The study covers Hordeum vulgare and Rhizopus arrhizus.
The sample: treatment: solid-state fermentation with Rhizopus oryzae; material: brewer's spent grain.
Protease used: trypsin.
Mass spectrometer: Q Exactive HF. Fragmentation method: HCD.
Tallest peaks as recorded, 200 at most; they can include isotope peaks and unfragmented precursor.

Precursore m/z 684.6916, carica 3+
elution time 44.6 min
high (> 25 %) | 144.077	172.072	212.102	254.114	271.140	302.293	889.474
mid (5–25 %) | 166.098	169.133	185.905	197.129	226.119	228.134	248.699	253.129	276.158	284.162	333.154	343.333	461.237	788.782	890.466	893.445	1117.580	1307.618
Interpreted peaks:
y2: 276.158
y4: 461.237
y8: 889.474
y10: 1117.580
b2: 172.072
b3: 271.140
b3-H2O: 253.129
b3-NH3: 254.114
a2: 144.077
int(VP-CO): 169.133
int(VP): 197.129
int(PVS): 284.162
int(FAN): 333.154
Best match: NGVPVSPFHDIPLFANAEK, 0.90
PTMs: none; Mass error: +2.6 ppm; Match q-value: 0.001; Stretches of unproven order: N1-G2, P4-H9, D10-I11, P12-A15, N16-A17, E18-K19